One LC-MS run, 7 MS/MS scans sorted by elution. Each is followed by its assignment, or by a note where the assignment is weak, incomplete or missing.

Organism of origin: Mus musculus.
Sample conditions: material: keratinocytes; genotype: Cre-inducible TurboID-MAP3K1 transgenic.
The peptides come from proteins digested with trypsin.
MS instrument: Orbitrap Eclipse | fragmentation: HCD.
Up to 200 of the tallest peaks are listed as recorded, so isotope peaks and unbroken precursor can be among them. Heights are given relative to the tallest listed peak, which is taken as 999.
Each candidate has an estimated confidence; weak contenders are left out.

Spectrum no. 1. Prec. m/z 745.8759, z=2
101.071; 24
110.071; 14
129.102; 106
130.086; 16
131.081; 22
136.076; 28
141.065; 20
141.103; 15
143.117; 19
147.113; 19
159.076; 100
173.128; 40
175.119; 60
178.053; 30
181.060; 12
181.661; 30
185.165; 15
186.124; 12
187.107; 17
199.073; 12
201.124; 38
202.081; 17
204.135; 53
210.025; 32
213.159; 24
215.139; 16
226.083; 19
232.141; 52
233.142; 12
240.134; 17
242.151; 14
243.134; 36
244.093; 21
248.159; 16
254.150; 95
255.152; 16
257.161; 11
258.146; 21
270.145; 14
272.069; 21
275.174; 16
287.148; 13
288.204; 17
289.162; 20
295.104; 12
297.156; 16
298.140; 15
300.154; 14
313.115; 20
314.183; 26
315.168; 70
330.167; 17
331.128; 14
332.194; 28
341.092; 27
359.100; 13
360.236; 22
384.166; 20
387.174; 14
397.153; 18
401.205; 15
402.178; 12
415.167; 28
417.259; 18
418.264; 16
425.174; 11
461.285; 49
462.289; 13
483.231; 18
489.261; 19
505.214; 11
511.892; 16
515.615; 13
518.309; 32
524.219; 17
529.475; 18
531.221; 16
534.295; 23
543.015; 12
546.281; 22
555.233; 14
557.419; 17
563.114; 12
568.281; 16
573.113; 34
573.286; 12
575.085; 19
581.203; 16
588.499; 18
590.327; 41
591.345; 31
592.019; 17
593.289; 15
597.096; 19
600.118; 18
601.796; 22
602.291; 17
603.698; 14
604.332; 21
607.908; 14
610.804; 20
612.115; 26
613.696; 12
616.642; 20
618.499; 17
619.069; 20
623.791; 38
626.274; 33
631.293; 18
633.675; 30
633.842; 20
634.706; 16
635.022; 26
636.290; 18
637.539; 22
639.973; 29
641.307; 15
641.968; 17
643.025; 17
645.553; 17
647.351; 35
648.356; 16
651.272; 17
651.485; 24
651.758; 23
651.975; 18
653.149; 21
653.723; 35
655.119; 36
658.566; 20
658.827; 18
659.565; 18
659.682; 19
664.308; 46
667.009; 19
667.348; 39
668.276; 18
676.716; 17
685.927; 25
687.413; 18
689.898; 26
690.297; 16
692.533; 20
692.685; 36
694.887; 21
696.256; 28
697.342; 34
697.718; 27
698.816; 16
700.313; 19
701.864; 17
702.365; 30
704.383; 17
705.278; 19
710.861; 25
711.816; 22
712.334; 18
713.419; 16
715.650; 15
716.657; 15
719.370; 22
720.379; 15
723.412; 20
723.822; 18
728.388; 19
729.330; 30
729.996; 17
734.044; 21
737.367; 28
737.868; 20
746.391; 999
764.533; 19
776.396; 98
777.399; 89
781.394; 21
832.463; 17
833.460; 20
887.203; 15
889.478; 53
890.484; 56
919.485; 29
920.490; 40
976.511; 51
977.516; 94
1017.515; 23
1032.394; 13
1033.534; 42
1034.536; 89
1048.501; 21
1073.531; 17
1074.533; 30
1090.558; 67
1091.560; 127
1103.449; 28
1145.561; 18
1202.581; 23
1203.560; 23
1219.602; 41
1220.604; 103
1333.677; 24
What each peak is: 159.076 b2, 776.396 y6, 254.150 b3-H2O, 777.399 y6 isotope, 315.168 internal NSL, 1090.558 y9, 175.119 y1, 890.484 y7 isotope, 889.478 y7, 232.141 y2, 976.511 y8, 461.285 y4, 1219.602 y10, 590.327 y5, 697.342 b7-H2O, 737.367 p-NH3++, 1202.581 y10-NH3, 360.236 y3, 131.081 a2, 601.796 y10-NH3++, 737.868 p-NH3++ isotope, 313.115 internal ENS-H2O, 141.065 b2-H2O, 658.827 b12++, 1073.531 y9-NH3, 330.167 internal SLE, 255.152 b3-H2O isotope, 297.156 internal NSL-H2O, 401.205 b4, 331.128 internal ENS, 462.289 y4 isotope, 233.142 y2 isotope
Candidate: ASLENSLE(cam)ETKGR, weak, 40%; alternatively ASLENSLEE(cam)TKGR, very weak, 35%

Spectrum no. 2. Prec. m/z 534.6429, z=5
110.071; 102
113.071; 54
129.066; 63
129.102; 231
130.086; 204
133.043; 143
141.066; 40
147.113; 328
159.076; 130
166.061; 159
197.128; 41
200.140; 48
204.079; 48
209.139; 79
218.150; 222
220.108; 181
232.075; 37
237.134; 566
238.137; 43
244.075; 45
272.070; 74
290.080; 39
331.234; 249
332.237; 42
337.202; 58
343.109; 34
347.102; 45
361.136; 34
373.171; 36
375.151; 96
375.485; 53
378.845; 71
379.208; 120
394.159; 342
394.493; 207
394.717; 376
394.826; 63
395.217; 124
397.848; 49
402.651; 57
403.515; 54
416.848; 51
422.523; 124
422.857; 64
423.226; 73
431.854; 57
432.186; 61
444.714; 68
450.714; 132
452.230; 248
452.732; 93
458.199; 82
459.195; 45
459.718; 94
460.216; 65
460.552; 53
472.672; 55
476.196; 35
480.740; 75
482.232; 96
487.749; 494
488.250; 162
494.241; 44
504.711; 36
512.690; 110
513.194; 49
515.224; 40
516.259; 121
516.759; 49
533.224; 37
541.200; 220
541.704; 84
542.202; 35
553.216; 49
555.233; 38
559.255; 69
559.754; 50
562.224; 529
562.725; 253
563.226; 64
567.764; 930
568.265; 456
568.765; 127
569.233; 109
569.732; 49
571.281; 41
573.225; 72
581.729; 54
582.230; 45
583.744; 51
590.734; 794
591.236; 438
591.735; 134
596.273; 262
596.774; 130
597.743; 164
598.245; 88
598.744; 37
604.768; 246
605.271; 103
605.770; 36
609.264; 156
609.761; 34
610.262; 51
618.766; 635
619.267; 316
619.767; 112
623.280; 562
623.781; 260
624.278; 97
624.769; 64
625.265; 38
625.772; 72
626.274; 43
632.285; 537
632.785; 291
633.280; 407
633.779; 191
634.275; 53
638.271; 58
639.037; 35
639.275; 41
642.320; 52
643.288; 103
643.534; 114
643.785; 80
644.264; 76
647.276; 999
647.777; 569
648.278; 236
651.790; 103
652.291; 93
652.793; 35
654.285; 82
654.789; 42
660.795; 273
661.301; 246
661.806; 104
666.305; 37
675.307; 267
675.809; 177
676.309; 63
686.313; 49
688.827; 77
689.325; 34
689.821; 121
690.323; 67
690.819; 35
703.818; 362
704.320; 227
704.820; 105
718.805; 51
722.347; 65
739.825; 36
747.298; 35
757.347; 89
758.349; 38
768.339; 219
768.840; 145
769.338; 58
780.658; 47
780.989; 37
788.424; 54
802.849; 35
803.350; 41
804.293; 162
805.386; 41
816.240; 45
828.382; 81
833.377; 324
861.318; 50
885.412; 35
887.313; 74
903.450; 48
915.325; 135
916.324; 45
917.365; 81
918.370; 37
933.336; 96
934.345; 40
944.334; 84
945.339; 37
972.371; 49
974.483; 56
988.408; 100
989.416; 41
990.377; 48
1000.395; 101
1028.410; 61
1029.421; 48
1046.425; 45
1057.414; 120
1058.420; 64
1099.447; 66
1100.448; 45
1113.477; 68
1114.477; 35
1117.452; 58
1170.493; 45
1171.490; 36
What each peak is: 647.276 b10++, 567.764 y10++, 590.734 b9++, 647.777 b10++ isotope, 237.134 b2, 623.280 y11-H2O++, 632.285 y11++, 487.749 y9++, 568.265 y10++ isotope, 591.236 b9++ isotope, 394.717 y7++, 703.818 b11++, 394.159 b9+++, 147.113 y1, 632.785 y11++ isotope, 623.781 y11-H2O++ isotope, 331.234 y3, 452.230 y8++, 648.278 b10++ 2nd isotope, 129.102 y1-H2O, 704.320 b11++ isotope, 218.150 y2, 768.339 b12++, 394.493 b9+++ isotope, 130.086 y1-NH3, 488.250 y9++ isotope, 768.840 b12++ isotope, 133.043 Imm-C(cam), 591.735 b9++ 2nd isotope, 568.765 y10++ 2nd isotope, 395.217 y7++ isotope, 704.820 b11++ 2nd isotope, 110.071 Imm-H, 624.278 y11-H2O++ 2nd isotope, 452.732 y8++ isotope, 458.199 internal ADDR, 209.139 a2, 688.827 y12++, 272.070 internal EC(cam)-H2O, 378.845 y10+++, 559.255 y10-NH3++, 394.826 b9+++ 2nd isotope, 432.186 b10+++ isotope, 769.338 b12++ 2nd isotope, 337.202 y6++, 638.271 b10-H2O++, 431.854 b10+++, 974.483 y9, 581.729 b9-H2O++, 788.424 y7, 559.754 y10-NH3++ isotope, 200.140 y2-H2O, 204.079 internal C(cam)A-CO, 903.450 y8, 582.230 b9-H2O++ isotope, 347.102 internal C(cam)AD, 238.137 b2 isotope, 332.237 y3 isotope, 290.080 internal EC(cam), 555.233 internal HKEC(cam), 232.075 internal C(cam)A, 504.711 b7++, 689.325 y12++ isotope
Candidate: VHKEC(cam)C(cam)H(cam)GDLLEC(cam)ADDRADLAK, very weak, 30%; alternatively VHKEC(cam)C(cam)HGD(cam)LLEC(cam)ADDRADLAK, very weak, 20%; alternatively VHKE(cam)C(cam)C(cam)HGDLLEC(cam)ADDRADLAK, very weak, 15%; alternatively VHK(cam)EC(cam)C(cam)HGDLLEC(cam)ADDRADLAK, very weak, 5%

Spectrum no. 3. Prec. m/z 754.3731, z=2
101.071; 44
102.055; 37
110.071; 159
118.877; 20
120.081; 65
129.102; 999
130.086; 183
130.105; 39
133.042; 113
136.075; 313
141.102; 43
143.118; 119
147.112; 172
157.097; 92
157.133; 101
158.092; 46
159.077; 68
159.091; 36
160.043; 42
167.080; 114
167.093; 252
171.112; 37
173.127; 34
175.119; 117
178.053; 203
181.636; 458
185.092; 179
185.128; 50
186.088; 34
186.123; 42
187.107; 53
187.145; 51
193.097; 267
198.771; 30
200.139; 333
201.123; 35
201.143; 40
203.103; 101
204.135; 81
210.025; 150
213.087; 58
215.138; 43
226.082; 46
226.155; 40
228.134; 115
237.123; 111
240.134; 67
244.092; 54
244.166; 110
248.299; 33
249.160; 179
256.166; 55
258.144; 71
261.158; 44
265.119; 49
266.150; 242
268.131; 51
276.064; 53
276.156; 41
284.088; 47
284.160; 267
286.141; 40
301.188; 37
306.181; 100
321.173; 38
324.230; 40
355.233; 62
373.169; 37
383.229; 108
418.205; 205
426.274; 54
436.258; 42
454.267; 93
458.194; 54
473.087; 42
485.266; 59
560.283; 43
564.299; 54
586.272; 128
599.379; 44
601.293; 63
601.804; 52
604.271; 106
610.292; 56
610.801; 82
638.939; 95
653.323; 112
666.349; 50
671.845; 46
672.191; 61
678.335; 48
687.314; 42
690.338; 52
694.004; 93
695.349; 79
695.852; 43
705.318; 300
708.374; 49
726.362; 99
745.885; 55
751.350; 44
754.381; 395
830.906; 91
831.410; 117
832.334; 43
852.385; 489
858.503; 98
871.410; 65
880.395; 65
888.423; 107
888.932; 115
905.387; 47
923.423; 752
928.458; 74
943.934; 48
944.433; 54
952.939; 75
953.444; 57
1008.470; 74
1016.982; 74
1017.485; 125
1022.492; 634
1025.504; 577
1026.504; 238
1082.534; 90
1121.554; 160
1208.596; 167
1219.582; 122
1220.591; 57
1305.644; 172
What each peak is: 923.423 y8, 1022.492 y9, 852.385 y7, 705.318 y6, 284.160 internal PSV, 266.150 internal PSV-H2O, 418.205 y3, 185.092 b2-H2O, 1305.644 y12, 1208.596 y11, 1121.554 y10, 175.119 y1, 653.323 y12++, 383.229 internal PSVV, 604.271 y5, 203.103 b2, 454.267 internal PSVVA, 120.081 Imm-F, 244.092 internal ADG, 268.131 internal TPS-H2O, 158.092 y1-NH3, 286.141 internal TPS
Candidate: TTPSVVAFTADGE(cam)R, moderate, 70%

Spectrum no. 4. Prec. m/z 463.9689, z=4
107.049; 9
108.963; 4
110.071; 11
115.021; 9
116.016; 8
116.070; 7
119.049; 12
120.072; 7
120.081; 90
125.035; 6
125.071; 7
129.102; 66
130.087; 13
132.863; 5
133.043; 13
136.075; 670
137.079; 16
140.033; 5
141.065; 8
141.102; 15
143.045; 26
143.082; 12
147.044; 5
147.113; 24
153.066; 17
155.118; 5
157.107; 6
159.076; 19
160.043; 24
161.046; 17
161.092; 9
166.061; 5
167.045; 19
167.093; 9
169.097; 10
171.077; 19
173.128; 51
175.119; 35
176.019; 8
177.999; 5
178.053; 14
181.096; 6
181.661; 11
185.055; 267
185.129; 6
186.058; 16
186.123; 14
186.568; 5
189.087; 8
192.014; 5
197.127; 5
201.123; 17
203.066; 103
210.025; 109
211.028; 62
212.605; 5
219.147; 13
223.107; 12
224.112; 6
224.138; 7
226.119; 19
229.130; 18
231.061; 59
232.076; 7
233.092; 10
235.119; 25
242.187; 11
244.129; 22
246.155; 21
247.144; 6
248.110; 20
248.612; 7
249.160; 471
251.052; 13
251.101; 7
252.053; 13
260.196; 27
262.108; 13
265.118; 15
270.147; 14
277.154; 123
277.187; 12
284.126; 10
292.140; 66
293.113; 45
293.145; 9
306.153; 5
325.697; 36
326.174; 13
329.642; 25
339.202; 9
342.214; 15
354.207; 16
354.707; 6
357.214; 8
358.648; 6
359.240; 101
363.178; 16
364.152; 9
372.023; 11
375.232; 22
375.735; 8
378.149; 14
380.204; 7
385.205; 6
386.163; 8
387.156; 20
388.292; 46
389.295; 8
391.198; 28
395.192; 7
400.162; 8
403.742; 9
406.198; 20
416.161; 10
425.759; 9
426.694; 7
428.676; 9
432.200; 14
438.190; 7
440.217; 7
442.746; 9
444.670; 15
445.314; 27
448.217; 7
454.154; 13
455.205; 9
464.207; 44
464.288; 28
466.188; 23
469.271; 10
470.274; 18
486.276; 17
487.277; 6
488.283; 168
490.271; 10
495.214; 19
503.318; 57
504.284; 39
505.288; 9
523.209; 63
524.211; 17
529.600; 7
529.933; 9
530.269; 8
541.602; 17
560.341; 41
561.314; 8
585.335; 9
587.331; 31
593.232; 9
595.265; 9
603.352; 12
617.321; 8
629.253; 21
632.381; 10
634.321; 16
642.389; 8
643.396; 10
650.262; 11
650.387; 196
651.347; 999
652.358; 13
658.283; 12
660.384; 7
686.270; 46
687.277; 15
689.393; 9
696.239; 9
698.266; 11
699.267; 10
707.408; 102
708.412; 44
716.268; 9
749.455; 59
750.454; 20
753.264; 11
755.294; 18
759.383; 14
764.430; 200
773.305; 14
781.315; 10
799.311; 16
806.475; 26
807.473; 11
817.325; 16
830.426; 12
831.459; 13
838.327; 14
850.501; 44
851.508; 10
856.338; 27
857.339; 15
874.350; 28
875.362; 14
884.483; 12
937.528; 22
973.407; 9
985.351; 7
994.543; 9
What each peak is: 136.075 Imm-Y, 650.387 y5, 203.066 a2, 120.081 Imm-F, 129.102 y1-H2O, 523.209 internal PH(cam)AC(cam), 231.061 b2, 749.455 y6, 503.318 y4, 686.270 internal PH(cam)AC(cam)Y, 388.292 y3, 850.501 y7, 504.284 internal FDKL, 325.697 y5++, 391.198 internal FDK, 260.196 y2, 147.113 y1, 937.528 y8, 375.232 y6++, 750.454 y6 isotope, 541.602 y13+++, 524.211 internal PH(cam)AC(cam) isotope, 137.079 Imm-Y isotope, 363.178 internal PH(cam)A, 687.277 internal PH(cam)AC(cam)Y isotope, 773.305 internal PH(cam)AC(cam)YS, 130.087 y1-NH3, 133.043 Imm-C(cam), 753.264 b6, 242.187 y2-H2O, 110.071 Imm-H, 851.508 y7 isotope, 469.271 y8++, 632.381 y5-H2O, 425.759 y7++, 505.288 internal FDKL isotope, 593.232 b5, 389.295 y3 isotope, 375.735 y6++ isotope, 357.214 internal DKL, 985.351 b8-H2O
Candidate: DDPH(cam)AC(cam)YSTVFDKLK, weak, 55%; alternatively (cam)-DDPHAC(cam)YSTVFDKLK, very weak, 10%

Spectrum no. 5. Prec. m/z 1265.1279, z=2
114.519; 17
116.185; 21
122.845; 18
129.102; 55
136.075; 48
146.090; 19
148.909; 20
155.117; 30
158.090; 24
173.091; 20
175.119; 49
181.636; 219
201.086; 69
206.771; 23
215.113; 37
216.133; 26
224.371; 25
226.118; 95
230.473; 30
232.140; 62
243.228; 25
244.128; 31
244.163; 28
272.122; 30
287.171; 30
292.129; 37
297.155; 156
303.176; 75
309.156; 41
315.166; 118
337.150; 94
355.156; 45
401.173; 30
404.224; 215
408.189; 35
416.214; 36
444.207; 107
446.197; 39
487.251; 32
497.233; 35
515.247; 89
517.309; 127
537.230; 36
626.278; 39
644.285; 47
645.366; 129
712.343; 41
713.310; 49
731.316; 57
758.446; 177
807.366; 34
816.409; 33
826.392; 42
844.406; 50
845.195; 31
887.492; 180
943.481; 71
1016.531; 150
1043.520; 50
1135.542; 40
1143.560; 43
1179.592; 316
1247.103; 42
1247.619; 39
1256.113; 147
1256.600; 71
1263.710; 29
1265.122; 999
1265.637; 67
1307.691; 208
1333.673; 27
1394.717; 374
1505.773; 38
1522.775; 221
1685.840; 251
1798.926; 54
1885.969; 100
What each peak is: 1265.122 p++, 1394.717 y12, 1179.592 y10, 1685.840 y14, 1522.775 y13, 404.224 y4, 1307.691 y11, 887.492 y8, 758.446 y7, 297.155 b3-H2O, 1016.531 y9, 1256.113 p-H2O++, 645.366 y6, 517.309 y5, 315.166 b3, 444.207 b4, 1885.969 y16, 226.118 b2-H2O, 515.247 b5, 303.176 y3, 943.481 y16++, 201.086 internal AE, 232.140 y2, 731.316 b7, 1798.926 y15, 844.406 b8, 1043.520 y18++, 175.119 y1, 713.310 b7-H2O, 136.075 Imm-Y, 644.285 b6, 1143.560 y20++, 826.392 b8-H2O, 626.278 b6-H2O, 292.129 internal YQ, 215.113 y2-NH3, 416.214 a4, 497.233 b5-H2O, 816.409 a8, 487.251 a5, 244.128 b2, 272.122 internal AEA, 287.171 a3, 216.133 a2, 158.090 y1-NH3, 173.091 internal TA
Candidate: SK(fo)AEAESLYQSKYEELQITAGR, moderate, 75%; alternatively (fo)-SKAEAESLYQSKYEELQITAGR, very weak, 15%

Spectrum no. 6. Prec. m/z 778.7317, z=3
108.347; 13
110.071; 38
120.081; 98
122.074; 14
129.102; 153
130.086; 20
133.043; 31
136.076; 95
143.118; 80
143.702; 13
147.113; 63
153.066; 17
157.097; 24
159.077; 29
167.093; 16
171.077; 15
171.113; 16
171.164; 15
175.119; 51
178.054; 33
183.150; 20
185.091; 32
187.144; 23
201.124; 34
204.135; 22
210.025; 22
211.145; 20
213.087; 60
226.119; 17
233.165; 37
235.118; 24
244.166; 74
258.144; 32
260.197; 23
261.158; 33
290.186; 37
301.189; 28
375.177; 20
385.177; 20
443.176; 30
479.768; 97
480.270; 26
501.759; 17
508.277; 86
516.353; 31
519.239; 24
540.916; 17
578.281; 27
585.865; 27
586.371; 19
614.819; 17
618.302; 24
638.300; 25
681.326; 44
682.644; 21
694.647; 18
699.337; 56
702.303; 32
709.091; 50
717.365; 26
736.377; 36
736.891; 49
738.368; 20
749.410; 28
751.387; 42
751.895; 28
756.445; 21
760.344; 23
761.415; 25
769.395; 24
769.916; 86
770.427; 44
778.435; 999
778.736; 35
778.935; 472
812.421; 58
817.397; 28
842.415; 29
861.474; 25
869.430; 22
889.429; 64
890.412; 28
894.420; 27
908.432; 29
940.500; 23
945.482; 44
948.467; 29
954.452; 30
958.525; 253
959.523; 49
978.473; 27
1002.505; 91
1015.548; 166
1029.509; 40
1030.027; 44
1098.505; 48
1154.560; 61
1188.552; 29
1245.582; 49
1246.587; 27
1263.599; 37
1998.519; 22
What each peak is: 958.525 y8, 129.102 y1-H2O, 120.081 Imm-F, 479.768 y8++, 1002.505 b8, 889.429 b7, 147.113 y1, 699.337 internal PDTEKQ, 1245.582 b10-H2O, 959.523 y8 isotope, 1029.509 b17-NH3++, 110.071 Imm-H, 1263.599 b10, 233.165 a2, 778.736 p+++, 261.158 b2, 133.043 Imm-C(cam), 516.353 y4, 443.176 internal PDTE, 1246.587 b10-H2O isotope, 978.473 y16-NH3++, 480.270 y8++ isotope, 717.365 b6, 861.474 y7, 260.197 y2, 940.500 y8-H2O, 130.086 y1-NH3, 501.759 b8++
Candidate: LFTFHAD(cam)IC(cam)TLPDTEKQIK, weak, 50%; alternatively LFTFH(cam)ADIC(cam)TLPDTEKQIK, very weak, 25%

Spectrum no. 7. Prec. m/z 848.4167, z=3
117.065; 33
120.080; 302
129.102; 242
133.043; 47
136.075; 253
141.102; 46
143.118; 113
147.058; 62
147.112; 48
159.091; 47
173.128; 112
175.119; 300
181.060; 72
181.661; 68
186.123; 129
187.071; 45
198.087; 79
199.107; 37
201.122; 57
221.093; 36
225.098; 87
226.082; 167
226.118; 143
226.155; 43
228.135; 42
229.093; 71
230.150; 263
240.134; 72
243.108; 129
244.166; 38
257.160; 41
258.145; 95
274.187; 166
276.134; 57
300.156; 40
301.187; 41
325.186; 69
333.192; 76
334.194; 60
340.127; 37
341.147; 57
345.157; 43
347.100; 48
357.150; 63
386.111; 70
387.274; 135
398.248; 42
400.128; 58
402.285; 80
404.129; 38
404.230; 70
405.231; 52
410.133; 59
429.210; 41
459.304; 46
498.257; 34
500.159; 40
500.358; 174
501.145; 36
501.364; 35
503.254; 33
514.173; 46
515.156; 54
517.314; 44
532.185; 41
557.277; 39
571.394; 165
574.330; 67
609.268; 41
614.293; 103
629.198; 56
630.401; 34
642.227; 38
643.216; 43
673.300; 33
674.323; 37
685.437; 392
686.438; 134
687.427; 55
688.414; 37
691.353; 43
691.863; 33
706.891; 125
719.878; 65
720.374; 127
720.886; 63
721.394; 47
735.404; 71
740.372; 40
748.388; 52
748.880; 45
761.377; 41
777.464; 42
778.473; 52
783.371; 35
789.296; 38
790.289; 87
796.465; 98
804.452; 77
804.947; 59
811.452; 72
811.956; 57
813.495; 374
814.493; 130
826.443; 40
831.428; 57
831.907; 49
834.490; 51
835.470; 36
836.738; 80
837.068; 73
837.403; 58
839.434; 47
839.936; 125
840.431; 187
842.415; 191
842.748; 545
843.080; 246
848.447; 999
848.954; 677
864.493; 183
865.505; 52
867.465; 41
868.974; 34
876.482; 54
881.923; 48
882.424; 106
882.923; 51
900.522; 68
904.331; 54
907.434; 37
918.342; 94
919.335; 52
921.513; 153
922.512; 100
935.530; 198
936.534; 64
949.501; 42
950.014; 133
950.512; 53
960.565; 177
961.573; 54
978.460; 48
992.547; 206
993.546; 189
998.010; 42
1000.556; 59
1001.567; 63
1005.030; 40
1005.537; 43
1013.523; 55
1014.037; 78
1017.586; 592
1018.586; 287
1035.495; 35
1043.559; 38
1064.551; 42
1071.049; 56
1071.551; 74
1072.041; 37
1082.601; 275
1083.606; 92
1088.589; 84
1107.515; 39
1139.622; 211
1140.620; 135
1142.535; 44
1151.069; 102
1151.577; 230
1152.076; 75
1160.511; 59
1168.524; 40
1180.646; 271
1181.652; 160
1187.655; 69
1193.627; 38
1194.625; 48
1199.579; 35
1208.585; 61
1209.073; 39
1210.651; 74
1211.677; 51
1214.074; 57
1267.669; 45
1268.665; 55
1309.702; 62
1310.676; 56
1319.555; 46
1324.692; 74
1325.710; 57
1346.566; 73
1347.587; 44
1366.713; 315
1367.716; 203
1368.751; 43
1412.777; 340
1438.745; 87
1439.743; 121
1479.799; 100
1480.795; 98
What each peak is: 1017.586 y9, 842.748 p-NH3+++, 685.437 y6, 813.495 y7, 1366.713 y12, 120.080 Imm-F, 175.119 y1, 1018.586 y9 isotope, 1180.646 y10, 230.150 internal EK-CO, 136.075 Imm-Y, 843.080 p-NH3+++ isotope, 1151.577 y19++ isotope, 1367.716 y12 isotope, 842.415 p-H2O+++, 960.565 y8, 500.358 y4, 226.082 b2-NH3, 274.187 y2, 571.394 y5, 1181.652 y10 isotope, 387.274 y3, 686.438 y6 isotope, 814.493 y7 isotope, 243.108 b2, 1151.069 y19++, 1479.799 y13, 796.465 y7-NH3, 1480.795 y13 isotope, 258.145 internal EK, 918.342 b7-H2O, 225.098 b2-H2O, 790.289 b6-NH3, 804.452 y14++, 1152.076 y19++ 2nd isotope, 1071.551 y18++ isotope, 1346.566 b11-NH3, 240.134 internal EK-H2O, 386.111 b3-NH3, 1001.567 y9-NH3 isotope, 1309.702 y11, 804.947 y14++ isotope, 1000.556 y9-NH3, 1160.511 b9-NH3, 276.134 internal QF, 1071.049 y18++, 515.156 b4-NH3, 961.573 y8 isotope, 133.043 Imm-C(cam), 514.173 b4-H2O, 187.071 internal GE, 643.216 b5-NH3, 998.010 y17-NH3++, 257.160 y2-NH3, 609.268 b10-NH3++, 532.185 b4, 300.156 internal LGE, 642.227 b5-H2O, 789.296 b6-H2O, 221.093 internal YG, 1199.579 y20-NH3++, 501.364 y4 isotope, 868.974 y15++, 673.300 b11-H2O++
Candidate: QNC(cam)D(me)QFEKLGEYGFQNALIVR, weak, 55%; alternatively QNC(cam)DQFE(me)KLGEYGFQNALIVR, very weak, 20%; alternatively QNC(cam)DQFEK(me)LGEYGFQNALIVR, very weak, 10%